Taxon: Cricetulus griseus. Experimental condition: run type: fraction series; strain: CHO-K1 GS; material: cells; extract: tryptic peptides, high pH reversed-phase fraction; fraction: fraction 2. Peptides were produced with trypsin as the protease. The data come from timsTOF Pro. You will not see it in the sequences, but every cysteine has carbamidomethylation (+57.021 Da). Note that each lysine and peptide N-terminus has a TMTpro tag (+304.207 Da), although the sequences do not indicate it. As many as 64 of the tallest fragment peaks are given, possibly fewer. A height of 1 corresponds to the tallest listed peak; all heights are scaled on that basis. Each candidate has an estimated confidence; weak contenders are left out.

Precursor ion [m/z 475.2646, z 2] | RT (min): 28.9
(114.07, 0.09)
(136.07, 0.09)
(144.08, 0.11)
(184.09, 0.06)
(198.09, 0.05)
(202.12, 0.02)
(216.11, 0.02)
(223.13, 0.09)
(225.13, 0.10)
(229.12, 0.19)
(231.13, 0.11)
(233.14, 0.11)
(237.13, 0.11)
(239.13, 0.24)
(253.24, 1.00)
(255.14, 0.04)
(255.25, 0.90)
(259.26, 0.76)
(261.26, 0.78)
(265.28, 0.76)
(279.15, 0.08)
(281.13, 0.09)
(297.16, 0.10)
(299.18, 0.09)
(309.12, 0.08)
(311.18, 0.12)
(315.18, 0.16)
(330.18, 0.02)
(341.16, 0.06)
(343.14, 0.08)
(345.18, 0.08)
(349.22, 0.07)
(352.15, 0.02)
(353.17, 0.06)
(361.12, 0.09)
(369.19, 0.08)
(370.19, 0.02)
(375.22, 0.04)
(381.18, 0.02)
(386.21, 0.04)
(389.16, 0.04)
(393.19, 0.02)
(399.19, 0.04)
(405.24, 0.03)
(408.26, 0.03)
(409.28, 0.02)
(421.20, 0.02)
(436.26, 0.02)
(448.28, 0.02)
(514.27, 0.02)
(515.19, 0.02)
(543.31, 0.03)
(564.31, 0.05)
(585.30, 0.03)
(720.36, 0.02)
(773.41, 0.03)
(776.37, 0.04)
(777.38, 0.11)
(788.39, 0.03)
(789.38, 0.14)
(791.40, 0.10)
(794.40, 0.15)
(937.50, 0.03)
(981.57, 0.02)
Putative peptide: none found
Observed mass: 948.515 Da